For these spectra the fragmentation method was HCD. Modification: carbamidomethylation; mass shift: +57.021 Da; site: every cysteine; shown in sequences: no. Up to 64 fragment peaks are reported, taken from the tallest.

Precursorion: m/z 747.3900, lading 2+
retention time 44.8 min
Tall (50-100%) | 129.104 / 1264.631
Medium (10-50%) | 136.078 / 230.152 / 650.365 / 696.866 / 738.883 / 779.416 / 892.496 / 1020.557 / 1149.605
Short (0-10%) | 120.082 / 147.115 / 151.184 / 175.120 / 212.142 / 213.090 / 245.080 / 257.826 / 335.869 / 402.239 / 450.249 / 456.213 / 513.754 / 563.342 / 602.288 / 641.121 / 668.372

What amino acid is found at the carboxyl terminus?
R = arginine.

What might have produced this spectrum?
{"TKDEQLESLFQR": "99%"}

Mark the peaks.
y10 at 1264.631, y7 at 892.496, y5 at 650.365, y6 at 779.416, y9 at 1149.605, b2 at 230.152, y11 2+ at 696.866, prec-NH3 2+ at 738.883, y8 at 1020.557, imm. F at 120.082, y3 at 450.249, y4 at 563.342, b4-H2O at 456.213, y1 at 175.120, b5 at 602.288, internal-DE at 245.080, b2-H2O at 212.142

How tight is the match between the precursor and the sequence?
The calculated m/z comes out at 747.3834, for an error of +8.9 ppm.

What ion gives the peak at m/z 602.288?
Peak m/z 602.288 -> b5: the first 5 residues (TKDEQ), charge 1+.

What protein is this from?
Eukaryotic translation initiation factor 2 subunit 1 (EIF2S1, P05198), residues 122 to 133.

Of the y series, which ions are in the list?
y1, y3, y4, y5, y6, y7, y8, y9, y10 and y11.